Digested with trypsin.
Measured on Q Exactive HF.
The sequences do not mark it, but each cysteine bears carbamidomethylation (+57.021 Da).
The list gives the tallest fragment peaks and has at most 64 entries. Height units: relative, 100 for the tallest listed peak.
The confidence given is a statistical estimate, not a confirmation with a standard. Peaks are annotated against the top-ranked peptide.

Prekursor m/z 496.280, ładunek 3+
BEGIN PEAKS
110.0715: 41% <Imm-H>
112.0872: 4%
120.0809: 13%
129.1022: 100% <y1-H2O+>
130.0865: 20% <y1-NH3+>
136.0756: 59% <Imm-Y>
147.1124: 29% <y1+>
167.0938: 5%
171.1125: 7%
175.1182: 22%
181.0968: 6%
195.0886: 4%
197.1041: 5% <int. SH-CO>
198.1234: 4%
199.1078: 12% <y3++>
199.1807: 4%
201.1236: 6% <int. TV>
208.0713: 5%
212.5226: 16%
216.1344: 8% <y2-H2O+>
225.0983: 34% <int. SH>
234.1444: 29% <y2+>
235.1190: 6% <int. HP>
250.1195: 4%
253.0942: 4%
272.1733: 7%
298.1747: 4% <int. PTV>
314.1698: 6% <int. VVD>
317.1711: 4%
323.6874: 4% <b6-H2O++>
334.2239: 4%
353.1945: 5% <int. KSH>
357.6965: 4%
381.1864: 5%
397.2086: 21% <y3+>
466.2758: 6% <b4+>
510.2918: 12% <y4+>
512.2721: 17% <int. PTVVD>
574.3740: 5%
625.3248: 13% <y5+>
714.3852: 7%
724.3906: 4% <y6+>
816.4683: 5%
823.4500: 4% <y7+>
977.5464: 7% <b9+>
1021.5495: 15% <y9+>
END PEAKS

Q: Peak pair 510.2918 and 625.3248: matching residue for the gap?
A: Observed difference: 115.0330. Matching residue: aspartate (D). Residue mass: 115.0269.

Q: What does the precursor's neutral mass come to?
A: A neutral mass of 1485.818 Da follows from (m/z − 1.00728) × 3.

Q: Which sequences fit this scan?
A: IKSHPTVVDIYSK [very strong]

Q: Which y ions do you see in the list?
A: y1, y2, y3, y4, y5, y6, y7 and y9.